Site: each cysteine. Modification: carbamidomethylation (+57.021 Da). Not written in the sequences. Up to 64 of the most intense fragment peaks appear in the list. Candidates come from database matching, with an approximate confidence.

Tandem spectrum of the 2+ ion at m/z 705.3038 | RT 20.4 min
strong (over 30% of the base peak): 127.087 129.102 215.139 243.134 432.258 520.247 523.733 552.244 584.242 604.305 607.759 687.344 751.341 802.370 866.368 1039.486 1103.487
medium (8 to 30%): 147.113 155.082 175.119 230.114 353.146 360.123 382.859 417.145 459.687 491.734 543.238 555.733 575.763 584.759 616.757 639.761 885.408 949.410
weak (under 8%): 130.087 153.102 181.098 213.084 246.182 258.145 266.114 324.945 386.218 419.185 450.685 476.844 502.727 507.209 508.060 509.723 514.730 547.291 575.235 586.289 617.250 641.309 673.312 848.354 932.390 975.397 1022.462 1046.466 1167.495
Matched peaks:
129.102  y1-H2O
130.087  y1-NH3
147.113  y1
215.139  a2
243.134  b2
258.145  y2-H2O
360.123  internal PM(+15.99)D
417.145  internal GPM(+15.99)D
432.258  y3
507.209  y8^2+
523.733  y9-CH4SO^2+
552.244  y10-CH4SO^2+
555.733  y9^2+
575.235  y10-H2O^2+
584.242  y10^2+
604.305  y5
639.761  y11-H2O^2+
673.312  precursor-CH4SO^2+
687.344  y6-CH4SO
751.341  y6
802.370  y7-CH4SO
848.354  y7-H2O
866.368  y7
949.410  y8-CH4SO
1046.466  y9-CH4SO
1103.487  y10-CH4SO
Putative peptide: IEGPM(+15.99)DM(+15.99)GDREK
Estimated confidence: confident
PTMs: oxidation on M5 and oxidation on M7
Precursor error: -2.3 ppm
Intensity explained: 62%
Bond coverage: 8 of 11
Protein: methylaspartate ammonia-lyase (TDE_2235, Q73KI3)
Position in protein: 272-283
Protein's organism: Treponema denticola
Observed mass: 1408.593 Da

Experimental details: The sample under study is from Treponema denticola ATCC 35405. The proteins underwent trypsin digestion. Analysis was carried out on Q Exactive.